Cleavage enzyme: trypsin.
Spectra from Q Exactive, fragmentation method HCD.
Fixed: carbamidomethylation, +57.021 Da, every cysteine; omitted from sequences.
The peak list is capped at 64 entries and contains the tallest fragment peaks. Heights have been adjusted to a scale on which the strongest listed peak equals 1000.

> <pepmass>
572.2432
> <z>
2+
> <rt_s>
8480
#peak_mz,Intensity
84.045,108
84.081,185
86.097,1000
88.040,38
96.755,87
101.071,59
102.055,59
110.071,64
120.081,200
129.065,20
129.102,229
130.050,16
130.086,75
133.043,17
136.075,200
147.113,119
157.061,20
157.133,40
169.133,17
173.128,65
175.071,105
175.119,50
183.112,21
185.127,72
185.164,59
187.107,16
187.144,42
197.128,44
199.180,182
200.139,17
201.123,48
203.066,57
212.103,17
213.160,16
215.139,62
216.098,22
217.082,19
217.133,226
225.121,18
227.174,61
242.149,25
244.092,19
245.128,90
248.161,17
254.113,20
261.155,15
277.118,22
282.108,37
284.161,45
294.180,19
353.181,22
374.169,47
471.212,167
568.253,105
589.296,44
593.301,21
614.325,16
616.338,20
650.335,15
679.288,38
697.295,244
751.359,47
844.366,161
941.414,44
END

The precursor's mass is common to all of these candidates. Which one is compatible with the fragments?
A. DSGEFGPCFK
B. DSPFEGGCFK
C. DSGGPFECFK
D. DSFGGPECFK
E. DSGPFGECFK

Option: B; peptide: DSPFEGGCFK.

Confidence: 99%
Fragment ions: 697.295 (y6); 129.102 (y1-H2O); 120.081 (Imm-F); 84.081 (Imm-K-NH3); 471.212 (y8(2+)); 844.366 (y7); 147.113 (y1); 84.045 (Imm-E-H2O); 175.071 (a2); 568.253 (y5); 130.086 (y1-NH3); 102.055 (Imm-E); 203.066 (b2); 374.169 (internal-PFE); 941.414 (y8); 88.040 (a1); 679.288 (y6-H2O); 282.108 (b3-H2O); 244.092 (internal-EGG); 294.180 (y2); 133.043 (Imm-C(cam))